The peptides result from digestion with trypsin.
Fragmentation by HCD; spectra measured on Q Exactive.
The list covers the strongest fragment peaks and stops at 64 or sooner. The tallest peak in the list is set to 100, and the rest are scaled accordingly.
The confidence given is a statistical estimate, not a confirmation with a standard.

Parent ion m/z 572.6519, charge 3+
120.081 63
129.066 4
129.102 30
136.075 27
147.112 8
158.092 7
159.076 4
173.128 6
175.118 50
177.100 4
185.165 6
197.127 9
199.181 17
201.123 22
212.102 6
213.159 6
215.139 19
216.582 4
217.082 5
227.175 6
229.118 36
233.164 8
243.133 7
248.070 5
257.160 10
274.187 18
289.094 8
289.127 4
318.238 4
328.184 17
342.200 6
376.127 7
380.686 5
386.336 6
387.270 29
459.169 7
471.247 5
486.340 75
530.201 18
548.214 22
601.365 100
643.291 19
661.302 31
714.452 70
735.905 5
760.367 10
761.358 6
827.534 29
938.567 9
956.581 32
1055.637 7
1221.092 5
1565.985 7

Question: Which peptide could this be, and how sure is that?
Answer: SC(+57.02)QTALVEILDVIVR
How sure: 0.99
Other contenders: n/a

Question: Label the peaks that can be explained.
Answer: 158.09 is y1-NH3; 175.12 is y1; 185.17 is LV-CO internal; 199.18 is IL-CO internal; 201.12 is VE-CO internal; 213.16 is LV internal; 215.14 is EI-CO internal; 227.18 is IL internal; 229.12 is VE internal; 243.13 is EI internal; 248.07 is b2; 257.16 is y2-NH3; 274.19 is y2; 289.09 is C(+57.02)Q internal; 328.18 is LDV internal; 342.20 is LVE internal; 376.13 is b3; 387.27 is y3; 459.17 is b4-H2O; 471.25 is EILD internal; 486.34 is y4; 530.20 is b5-H2O; 548.21 is b5; 601.37 is y5; 643.29 is b6-H2O; 661.30 is b6; 714.45 is y6; 760.37 is b7; 827.53 is y7; 938.57 is y8-H2O; 956.58 is y8; 1055.64 is y9

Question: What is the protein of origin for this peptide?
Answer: Isoleucine--tRNA ligase, mitochondrial (IARS2, Q9NSE4), residues 818 to 832.

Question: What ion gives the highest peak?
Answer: m/z 601.365 is identified as y5, representing the last 5 residues (DVIVR), charge 1+.

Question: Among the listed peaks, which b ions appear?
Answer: b2, b3, b5, b6 and b7.